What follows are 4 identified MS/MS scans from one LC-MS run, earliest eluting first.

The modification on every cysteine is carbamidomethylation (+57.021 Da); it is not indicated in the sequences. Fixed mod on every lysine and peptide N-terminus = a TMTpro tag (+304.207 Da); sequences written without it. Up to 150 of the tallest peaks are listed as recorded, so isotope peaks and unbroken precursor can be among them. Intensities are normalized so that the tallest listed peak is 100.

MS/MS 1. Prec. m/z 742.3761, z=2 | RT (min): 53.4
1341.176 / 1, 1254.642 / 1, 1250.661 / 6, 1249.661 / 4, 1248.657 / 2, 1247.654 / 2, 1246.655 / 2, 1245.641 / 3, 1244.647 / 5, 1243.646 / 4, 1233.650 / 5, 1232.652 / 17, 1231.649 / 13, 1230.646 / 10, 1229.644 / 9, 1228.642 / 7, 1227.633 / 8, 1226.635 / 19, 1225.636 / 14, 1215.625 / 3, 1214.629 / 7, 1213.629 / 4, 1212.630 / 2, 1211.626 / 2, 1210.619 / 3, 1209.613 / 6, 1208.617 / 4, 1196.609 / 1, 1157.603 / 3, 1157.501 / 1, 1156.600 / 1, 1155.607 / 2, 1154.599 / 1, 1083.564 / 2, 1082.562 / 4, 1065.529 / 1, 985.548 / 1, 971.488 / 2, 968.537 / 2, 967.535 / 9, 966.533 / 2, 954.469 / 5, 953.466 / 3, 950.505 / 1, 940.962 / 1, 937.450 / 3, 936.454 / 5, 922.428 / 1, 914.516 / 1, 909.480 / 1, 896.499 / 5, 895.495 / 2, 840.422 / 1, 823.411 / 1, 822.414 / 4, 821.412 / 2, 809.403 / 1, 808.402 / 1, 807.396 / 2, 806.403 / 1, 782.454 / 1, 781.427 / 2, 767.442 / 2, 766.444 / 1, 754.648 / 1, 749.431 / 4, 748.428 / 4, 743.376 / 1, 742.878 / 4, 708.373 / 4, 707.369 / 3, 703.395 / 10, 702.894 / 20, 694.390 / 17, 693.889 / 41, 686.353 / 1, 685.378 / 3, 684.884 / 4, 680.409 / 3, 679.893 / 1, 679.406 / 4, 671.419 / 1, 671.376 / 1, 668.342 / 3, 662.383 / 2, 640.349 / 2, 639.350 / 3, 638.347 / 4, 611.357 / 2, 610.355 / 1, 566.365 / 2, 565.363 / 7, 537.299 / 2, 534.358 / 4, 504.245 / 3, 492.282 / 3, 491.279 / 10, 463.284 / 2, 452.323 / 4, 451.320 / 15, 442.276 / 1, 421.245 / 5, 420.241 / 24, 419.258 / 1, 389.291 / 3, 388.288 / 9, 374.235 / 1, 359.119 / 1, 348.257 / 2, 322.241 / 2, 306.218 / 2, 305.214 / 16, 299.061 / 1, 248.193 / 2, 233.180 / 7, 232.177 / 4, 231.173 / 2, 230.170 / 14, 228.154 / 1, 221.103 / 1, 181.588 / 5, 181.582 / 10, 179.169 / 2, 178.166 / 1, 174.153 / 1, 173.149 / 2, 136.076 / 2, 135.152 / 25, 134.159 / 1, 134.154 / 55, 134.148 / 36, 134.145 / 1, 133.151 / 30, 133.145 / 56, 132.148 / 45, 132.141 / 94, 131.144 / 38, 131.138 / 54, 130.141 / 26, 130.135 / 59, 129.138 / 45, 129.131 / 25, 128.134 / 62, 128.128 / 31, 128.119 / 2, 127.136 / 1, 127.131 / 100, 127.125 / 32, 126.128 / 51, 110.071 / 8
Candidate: DAFS[Phospho]NNK
How sure: high
Also possible: -
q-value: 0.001
Matched peaks: 126.128 [reporter], 127.125 [reporter], 127.131 [reporter], 127.136 [reporter], 128.128 [reporter], 128.134 [reporter], 129.131 [reporter], 129.138 [reporter], 130.135 [reporter], 130.141 [reporter], 131.138 [reporter], 131.144 [reporter], 132.141 [reporter], 132.148 [reporter], 133.145 [reporter], 133.151 [reporter], 134.145 [reporter], 134.148 [reporter], 134.154 [reporter], 134.159 [reporter], 135.152 [reporter], 305.214 [cleaved tag], 306.218 [cleaved tag isotope], 420.241 [b1], 421.245 [b1 isotope], 451.320 [y1], 452.323 [y1 isotope], 463.284 [a2], 491.279 [b2], 492.282 [b2 isotope], 565.363 [y2], 566.365 [y2 isotope], 610.355 [a3], 638.347 [b3], 639.350 [b3 isotope], 640.349 [b3 2nd isotope], 662.383 [y3-NH3], 679.406 [y3], 707.369 [b4-H3PO4], 748.428 [y4-H3PO4], 821.412 [b5-H3PO4], 895.495 [y5-H3PO4], 966.533 [y6-H3PO4]

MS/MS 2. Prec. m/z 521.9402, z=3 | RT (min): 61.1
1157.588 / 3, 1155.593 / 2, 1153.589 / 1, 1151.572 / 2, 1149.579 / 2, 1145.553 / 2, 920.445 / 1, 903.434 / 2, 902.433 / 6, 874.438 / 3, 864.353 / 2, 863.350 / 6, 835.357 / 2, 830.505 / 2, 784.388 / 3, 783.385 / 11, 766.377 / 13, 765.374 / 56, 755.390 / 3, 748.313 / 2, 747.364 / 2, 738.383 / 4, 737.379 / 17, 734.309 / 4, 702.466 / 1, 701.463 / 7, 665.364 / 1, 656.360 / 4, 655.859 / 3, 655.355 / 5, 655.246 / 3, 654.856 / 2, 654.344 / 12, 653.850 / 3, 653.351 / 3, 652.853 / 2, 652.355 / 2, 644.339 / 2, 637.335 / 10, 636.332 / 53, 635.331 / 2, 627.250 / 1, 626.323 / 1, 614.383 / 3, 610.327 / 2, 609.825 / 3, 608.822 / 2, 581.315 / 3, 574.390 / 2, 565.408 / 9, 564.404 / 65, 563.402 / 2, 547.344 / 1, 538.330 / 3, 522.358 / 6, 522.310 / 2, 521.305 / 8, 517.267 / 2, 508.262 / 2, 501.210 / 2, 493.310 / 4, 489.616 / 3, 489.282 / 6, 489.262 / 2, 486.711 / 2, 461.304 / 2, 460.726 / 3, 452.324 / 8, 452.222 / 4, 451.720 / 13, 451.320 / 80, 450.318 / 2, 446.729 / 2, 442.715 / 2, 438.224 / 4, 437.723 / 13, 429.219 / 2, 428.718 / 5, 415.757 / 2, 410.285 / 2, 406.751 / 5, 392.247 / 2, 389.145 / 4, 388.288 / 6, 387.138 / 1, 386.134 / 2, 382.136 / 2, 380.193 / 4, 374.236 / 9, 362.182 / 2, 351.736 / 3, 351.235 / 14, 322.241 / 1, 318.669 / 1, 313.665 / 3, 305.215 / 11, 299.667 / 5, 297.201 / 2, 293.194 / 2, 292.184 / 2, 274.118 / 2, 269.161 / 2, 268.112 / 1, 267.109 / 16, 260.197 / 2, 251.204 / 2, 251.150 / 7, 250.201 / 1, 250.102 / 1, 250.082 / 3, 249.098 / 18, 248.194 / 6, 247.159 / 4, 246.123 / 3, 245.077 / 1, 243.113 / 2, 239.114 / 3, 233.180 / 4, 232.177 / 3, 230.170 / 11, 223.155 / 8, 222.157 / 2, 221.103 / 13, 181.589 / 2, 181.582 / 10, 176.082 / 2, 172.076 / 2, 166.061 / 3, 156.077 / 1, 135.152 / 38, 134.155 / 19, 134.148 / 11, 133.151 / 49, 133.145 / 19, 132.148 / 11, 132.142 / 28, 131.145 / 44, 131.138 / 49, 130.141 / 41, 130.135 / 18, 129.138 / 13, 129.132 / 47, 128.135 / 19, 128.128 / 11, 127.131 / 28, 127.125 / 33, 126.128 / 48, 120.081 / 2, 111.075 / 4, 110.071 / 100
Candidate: S[Phospho]FDEHLK
How sure: fairly high
Also possible: -
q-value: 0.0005
Matched peaks: 110.071 [Imm-H], 111.075 [Imm-H isotope], 120.081 [Imm-F], 126.128 [reporter], 127.125 [reporter], 127.131 [reporter], 128.128 [reporter], 128.135 [reporter], 129.132 [reporter], 129.138 [reporter], 130.135 [reporter], 130.141 [reporter], 131.138 [reporter], 131.145 [reporter], 132.142 [reporter], 132.148 [reporter], 133.145 [reporter], 133.151 [reporter], 134.148 [reporter], 134.155 [reporter], 135.152 [reporter], 223.155 [int. HL-CO], 239.114 [int. EH-CO], 245.077 [int. DE], 249.098 [int. EH-H2O], 250.102 [int. EH-H2O isotope], 251.150 [int. HL], 267.109 [int. EH], 268.112 [int. EH isotope], 305.215 [cleaved tag], 351.235 [y3++], 351.736 [y3++ isotope], 362.182 [int. EHL-H2O], 380.193 [int. EHL], 382.136 [int. DEH], 406.751 [y4-H2O++], 415.757 [y4++], 451.320 [y1], 451.720 [b5-H3PO4++], 452.222 [b5-H3PO4++ isotope], 452.324 [y1 isotope], 489.282 [parent-H3PO4+++], 489.616 [parent-H3PO4+++ isotope], 508.262 [b6-H3PO4++], 564.404 [y2], 565.408 [y2 isotope], 636.332 [b3-H3PO4], 637.335 [b3-H3PO4 isotope], 701.463 [y3], 702.466 [y3 isotope], 734.309 [b3], 765.374 [b4-H3PO4], 766.377 [b4-H3PO4 isotope], 830.505 [y4], 835.357 [a4], 863.350 [b4], 864.353 [b4 isotope], 902.433 [b5-H3PO4], 903.434 [b5-H3PO4 isotope]

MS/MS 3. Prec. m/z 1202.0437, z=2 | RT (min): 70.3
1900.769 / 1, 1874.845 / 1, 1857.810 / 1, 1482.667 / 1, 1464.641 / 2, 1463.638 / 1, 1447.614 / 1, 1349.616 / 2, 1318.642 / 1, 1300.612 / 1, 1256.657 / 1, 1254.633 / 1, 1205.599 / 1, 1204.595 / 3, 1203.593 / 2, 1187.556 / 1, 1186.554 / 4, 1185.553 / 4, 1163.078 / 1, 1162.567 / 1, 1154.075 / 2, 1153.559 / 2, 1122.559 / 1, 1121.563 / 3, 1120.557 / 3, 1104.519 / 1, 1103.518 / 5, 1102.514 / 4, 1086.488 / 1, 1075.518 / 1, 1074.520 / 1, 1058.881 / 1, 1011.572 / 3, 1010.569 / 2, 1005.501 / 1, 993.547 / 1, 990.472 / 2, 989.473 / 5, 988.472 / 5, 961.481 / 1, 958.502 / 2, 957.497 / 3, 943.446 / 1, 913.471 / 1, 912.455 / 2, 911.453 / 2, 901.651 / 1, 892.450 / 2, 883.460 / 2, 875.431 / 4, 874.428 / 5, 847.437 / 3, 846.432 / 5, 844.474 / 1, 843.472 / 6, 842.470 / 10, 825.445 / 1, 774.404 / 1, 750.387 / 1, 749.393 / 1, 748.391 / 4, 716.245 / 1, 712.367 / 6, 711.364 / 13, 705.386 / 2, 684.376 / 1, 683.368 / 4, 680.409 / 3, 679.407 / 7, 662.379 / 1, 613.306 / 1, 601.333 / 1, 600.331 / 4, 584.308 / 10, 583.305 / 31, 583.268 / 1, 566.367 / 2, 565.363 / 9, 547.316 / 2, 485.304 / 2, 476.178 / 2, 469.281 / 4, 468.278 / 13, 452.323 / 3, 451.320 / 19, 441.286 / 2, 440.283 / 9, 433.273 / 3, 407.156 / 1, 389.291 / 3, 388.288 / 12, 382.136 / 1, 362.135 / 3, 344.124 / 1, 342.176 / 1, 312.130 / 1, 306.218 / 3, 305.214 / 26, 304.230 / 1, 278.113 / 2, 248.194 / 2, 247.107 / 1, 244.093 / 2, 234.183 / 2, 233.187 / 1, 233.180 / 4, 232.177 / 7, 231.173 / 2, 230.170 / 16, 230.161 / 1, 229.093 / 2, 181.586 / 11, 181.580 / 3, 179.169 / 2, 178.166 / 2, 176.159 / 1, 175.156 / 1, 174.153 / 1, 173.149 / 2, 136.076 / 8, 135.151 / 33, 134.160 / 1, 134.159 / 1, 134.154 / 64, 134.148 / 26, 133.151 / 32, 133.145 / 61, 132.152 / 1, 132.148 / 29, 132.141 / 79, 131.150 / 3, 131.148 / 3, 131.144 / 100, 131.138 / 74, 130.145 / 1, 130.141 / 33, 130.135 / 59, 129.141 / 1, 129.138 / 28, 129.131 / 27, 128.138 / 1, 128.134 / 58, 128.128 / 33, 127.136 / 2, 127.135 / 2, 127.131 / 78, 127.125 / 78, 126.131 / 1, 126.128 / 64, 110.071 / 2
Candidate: YDQYNNT[Phospho]YDYNNK
How sure: high
Also possible: -
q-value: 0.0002
Matched peaks: 126.128 [reporter], 126.131 [reporter], 127.125 [reporter], 127.131 [reporter], 127.135 [reporter], 127.136 [reporter], 128.128 [reporter], 128.134 [reporter], 128.138 [reporter], 129.131 [reporter], 129.138 [reporter], 129.141 [reporter], 130.135 [reporter], 130.141 [reporter], 130.145 [reporter], 131.138 [reporter], 131.144 [reporter], 131.148 [reporter], 131.150 [reporter], 132.141 [reporter], 132.148 [reporter], 132.152 [reporter], 133.145 [reporter], 133.151 [reporter], 134.148 [reporter], 134.154 [reporter], 134.159 [reporter], 134.160 [reporter], 135.151 [reporter], 136.076 [Imm-Y], 229.093 [int. NN], 244.093 [int. DQ], 278.113 [int. YN], 305.214 [cleaved tag], 306.218 [cleaved tag isotope], 407.156 [int. DQY], 440.283 [a1], 441.286 [a1 isotope], 451.320 [y1], 452.323 [y1 isotope], 468.278 [b1], 469.281 [b1 isotope], 565.363 [y2], 566.367 [y2 isotope], 583.305 [b2], 584.308 [b2 isotope], 662.379 [y3-NH3], 679.407 [y3], 680.409 [y3 isotope], 683.368 [a3], 684.376 [a3 isotope], 711.364 [b3], 712.367 [b3 isotope], 825.445 [y4-NH3], 842.470 [y4], 843.472 [y4 isotope], 844.474 [y4 2nd isotope], 846.432 [a4], 847.437 [a4 isotope], 874.428 [b4], 875.431 [b4 isotope], 957.497 [y5], 958.502 [y5 isotope], 988.472 [b5], 989.473 [b5 isotope], 990.472 [b5 2nd isotope], 1074.520 [a6], 1075.518 [a6 isotope], 1102.514 [b6], 1103.518 [b6 isotope], 1104.519 [b6 2nd isotope], 1120.557 [y6], 1121.563 [y6 isotope], 1122.559 [y6 2nd isotope], 1185.553 [b7-H3PO4], 1186.554 [b7-H3PO4 isotope], 1187.556 [b7-H3PO4 2nd isotope], 1463.638 [b9-H3PO4], 1464.641 [b9-H3PO4 isotope]

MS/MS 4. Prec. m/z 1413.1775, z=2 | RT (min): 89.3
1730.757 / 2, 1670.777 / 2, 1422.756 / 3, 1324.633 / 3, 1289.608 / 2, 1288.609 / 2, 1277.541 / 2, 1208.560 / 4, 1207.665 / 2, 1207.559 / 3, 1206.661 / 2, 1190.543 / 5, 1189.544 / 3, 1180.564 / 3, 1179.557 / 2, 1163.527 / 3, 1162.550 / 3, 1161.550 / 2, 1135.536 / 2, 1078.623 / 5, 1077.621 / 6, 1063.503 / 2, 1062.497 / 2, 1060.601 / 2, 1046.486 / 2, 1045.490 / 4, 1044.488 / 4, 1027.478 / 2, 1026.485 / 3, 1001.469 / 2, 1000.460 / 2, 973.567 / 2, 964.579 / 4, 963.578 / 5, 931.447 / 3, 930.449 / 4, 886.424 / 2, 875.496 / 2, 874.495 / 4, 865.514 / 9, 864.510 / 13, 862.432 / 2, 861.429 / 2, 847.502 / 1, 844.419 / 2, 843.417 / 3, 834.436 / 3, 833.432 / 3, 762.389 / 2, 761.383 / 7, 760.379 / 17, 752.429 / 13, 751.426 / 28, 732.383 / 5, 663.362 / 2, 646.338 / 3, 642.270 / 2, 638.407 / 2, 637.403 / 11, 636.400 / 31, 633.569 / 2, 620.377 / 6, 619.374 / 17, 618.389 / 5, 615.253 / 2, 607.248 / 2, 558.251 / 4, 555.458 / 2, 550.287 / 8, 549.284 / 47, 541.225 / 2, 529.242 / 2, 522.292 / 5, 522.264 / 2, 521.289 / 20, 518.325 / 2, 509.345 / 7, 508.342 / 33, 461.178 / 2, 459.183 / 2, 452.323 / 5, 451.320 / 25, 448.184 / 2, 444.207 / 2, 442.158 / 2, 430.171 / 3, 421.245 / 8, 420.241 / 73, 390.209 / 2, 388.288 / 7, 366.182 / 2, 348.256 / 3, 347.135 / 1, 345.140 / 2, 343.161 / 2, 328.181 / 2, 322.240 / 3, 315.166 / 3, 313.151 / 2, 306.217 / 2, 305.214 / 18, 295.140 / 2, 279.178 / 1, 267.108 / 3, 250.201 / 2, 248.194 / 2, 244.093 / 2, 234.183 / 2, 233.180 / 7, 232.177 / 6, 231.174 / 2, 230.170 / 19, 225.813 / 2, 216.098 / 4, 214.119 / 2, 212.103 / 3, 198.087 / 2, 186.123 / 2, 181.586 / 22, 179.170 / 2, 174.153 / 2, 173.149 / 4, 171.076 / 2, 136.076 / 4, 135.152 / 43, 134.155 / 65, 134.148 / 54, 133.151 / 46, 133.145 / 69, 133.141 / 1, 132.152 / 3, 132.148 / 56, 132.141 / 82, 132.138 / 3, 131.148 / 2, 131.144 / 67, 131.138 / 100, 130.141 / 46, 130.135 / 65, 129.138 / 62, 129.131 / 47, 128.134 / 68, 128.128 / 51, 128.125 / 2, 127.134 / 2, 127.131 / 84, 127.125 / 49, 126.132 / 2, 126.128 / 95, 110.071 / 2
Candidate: DEPNTSNYVNT[Phospho]ENVIDQGK
How sure: fairly high
Also possible: DEPNTS[Phospho]NYVNTENVIDQGK, very low
The doubt is over which residue is modified.
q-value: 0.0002
Matched peaks (top candidate): 126.128 [reporter], 126.132 [reporter], 127.125 [reporter], 127.131 [reporter], 127.134 [reporter], 128.125 [reporter], 128.128 [reporter], 128.134 [reporter], 129.131 [reporter], 129.138 [reporter], 130.135 [reporter], 130.141 [reporter], 131.138 [reporter], 131.144 [reporter], 131.148 [reporter], 132.138 [reporter], 132.141 [reporter], 132.148 [reporter], 132.152 [reporter], 133.141 [reporter], 133.145 [reporter], 133.151 [reporter], 134.148 [reporter], 134.155 [reporter], 135.152 [reporter], 136.076 [Imm-Y], 186.123 [int. VN-CO], 198.087 [int. NT-H2O], 212.103 [int. PN], 214.119 [int. VN], 216.098 [int. NT], 244.093 [int. EN], 295.140 [int. PNT-H2O], 305.214 [cleaved tag], 306.217 [cleaved tag isotope], 313.151 [int. PNT], 343.161 [int. ENV], 420.241 [b1], 421.245 [b1 isotope], 451.320 [y1], 452.323 [y1 isotope], 508.342 [y2], 509.345 [y2 isotope], 521.289 [a2], 522.292 [a2 isotope], 549.284 [b2], 550.287 [b2 isotope], 618.389 [y3-H2O], 619.374 [y3-NH3], 620.377 [y3-NH3 isotope], 636.400 [y3], 637.403 [y3 isotope], 638.407 [y3 2nd isotope], 646.338 [b3], 732.383 [a4], 751.426 [y4], 752.429 [y4 isotope], 760.379 [b4], 761.383 [b4 isotope], 762.389 [b4 2nd isotope], 833.432 [a5], 834.436 [a5 isotope], 843.417 [b5-H2O], 844.419 [b5-H2O isotope], 861.429 [b5], 862.432 [b5 isotope], 864.510 [y5], 865.514 [y5 isotope], 930.449 [b6-H2O], 931.447 [b6-H2O isotope], 963.578 [y6], 964.579 [y6 isotope], 1044.488 [b7-H2O], 1045.490 [b7-H2O isotope], 1046.486 [b7-H2O 2nd isotope], 1060.601 [y7-NH3], 1062.497 [b7], 1063.503 [b7 isotope], 1077.621 [y7], 1078.623 [y7 isotope], 1206.661 [y8], 1207.559 [b8-H2O], 1207.665 [y8 isotope], 1208.560 [b8-H2O isotope], 1324.633 [b9]

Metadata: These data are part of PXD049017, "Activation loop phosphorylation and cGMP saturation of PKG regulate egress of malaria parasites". The sample was sourced from Plasmodium falciparum 3D7. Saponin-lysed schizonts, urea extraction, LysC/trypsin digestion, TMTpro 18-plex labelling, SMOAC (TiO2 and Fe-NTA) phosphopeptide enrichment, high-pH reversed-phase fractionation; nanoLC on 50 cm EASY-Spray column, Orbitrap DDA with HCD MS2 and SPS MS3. The sample: strain: 3D7; material: schizonts; treatment: compound 2 for 2 h then washout for 15 min; extract: phosphopeptides (SMOAC TiO2 and Fe-NTA), high pH reversed-phase fraction; tmt mix: PKG-GFP control, pkg T695A and pkg T695E lines (rapamycin treated), 3 biological x 2 technical replicates; fraction: 4. Proteolysis: trypsin. How were the spectra acquired? On Orbitrap Eclipse, using HCD.